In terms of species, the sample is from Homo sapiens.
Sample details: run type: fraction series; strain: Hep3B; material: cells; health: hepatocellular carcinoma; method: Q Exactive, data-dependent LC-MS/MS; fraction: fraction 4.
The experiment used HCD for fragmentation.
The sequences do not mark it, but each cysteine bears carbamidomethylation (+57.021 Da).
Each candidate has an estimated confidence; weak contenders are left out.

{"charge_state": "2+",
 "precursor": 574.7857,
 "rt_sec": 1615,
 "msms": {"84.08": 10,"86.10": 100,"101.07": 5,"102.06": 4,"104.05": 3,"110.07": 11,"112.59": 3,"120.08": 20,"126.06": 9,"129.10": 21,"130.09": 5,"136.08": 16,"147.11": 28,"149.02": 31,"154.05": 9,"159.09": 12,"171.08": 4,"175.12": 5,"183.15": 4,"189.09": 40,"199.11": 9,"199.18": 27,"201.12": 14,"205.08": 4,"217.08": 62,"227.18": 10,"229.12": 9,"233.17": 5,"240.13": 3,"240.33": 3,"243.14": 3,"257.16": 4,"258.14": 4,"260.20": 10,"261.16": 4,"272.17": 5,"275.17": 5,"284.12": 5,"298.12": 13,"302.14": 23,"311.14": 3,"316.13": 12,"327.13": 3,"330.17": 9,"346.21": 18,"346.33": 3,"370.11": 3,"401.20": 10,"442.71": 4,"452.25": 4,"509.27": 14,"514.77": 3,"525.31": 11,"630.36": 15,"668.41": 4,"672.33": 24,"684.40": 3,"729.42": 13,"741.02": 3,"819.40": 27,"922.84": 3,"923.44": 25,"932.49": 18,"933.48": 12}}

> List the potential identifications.
SELFYYAQK
How sure: 99%

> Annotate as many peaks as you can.
86.10: L/I immonium; 217.08: b2; 189.09: a2; 147.11: y1; 819.40: y6; 672.33: y5; 129.10: y1-H2O; 120.08: F immonium; 346.21: y3; 932.49: y7; 136.08: Y immonium; 509.27: y4; 84.08: K-NH3 immonium; 330.17: b3; 275.17: y2; 233.17: int LF-CO; 130.09: y1-NH3; 101.07: Q immonium; 102.06: E immonium; 257.16: y2-H2O; 261.16: int LF; 258.14: y2-NH3; 327.13: int YY; 311.14: int FY

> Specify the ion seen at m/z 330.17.
The peak at m/z 330.17 comes from b3, that is, the first 3 residues (SEL), charge 1+.

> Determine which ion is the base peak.
That peak, m/z 86.10, is L/I immonium: the immonium ion of leucine or isoleucine.

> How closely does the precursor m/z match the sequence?
Using the theoretical m/z of 574.7848, one obtains an error of +1.6 ppm.

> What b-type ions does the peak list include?
b2 and b3.